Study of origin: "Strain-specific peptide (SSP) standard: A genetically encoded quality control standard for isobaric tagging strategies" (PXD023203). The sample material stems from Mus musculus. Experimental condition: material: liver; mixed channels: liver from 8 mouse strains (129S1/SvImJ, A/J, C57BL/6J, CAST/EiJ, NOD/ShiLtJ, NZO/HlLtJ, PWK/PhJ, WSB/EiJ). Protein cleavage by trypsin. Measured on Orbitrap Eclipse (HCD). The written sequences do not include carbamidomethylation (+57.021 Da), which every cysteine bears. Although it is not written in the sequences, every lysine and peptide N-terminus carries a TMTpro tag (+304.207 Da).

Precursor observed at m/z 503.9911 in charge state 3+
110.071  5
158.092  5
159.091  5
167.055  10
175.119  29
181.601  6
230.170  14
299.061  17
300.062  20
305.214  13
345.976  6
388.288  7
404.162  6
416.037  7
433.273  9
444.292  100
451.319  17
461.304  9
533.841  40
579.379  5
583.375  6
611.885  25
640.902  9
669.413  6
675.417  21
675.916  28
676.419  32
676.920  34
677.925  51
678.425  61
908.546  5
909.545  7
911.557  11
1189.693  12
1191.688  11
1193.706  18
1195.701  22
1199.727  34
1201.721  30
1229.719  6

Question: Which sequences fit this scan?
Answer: {"KLTDVGIR": "probable, 95%"}

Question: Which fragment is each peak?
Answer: 175.119 y(1) | 444.292 y(4) | 533.841 b(4)^2 | 583.375 b(5)^2 | 611.885 b(6)^2 | 158.092 y(1)-NH3 | 305.214 intact tag

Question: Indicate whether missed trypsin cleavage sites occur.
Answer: Total missed: 1 (after K1).